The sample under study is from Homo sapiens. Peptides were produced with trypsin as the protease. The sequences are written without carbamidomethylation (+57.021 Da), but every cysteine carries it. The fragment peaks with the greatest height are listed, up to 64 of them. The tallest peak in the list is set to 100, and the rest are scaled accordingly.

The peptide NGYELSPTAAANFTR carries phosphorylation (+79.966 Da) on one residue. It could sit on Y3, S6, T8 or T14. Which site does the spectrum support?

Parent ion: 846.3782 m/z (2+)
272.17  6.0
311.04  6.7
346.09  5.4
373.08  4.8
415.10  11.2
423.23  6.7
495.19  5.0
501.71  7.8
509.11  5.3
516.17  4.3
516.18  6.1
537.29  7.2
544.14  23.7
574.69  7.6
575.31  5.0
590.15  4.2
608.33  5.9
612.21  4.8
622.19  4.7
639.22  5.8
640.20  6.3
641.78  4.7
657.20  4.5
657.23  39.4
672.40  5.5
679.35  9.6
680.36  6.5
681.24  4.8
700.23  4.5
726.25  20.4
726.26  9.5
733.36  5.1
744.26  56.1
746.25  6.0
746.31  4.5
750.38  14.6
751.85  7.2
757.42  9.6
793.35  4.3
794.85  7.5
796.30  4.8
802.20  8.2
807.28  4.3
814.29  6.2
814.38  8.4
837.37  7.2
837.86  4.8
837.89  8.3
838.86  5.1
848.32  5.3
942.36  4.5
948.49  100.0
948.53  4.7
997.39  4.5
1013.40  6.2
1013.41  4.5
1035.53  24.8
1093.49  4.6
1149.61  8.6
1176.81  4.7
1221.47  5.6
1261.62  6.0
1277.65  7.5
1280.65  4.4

Agreement with b4 at 544.14, b5 at 657.23 and y10 at 1035.53 is found for Y3 but not for S6. Take b5 at 657.23, b6 at 744.26 and y9 at 948.49: this evidence fits Y3 and not T8. Compatible with b5 at 657.23, b6 at 744.26 and y9 at 948.49: Y3. Not compatible: T14. The site is Y3, and the peptide is written NGY[+79.9663]ELSPTAAANFTR.

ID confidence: firm
Assigned peaks: 423.23 -> y3 +FTR, 679.35 -> y6 +AAN, 750.38 -> y7 +A, 948.49 -> y9 +PT, 1035.53 -> y10 +S, 1277.65 -> y12 +EL, 415.10 -> b3 +NGY[+79.9663], 544.14 -> b4 +E, 657.23 -> b5 +L, 744.26 -> b6 +S, 942.36 -> b8 +PT, 1013.40 -> b9 +A, 733.36 -> y7-NH3, 751.85 -> y13-H2O 2+, 639.22 -> b5-H2O, 640.20 -> b5-NH3, 726.25 -> b6-H2O, 837.37 -> parent-H2O 2+, 837.86 -> parent-NH3 2+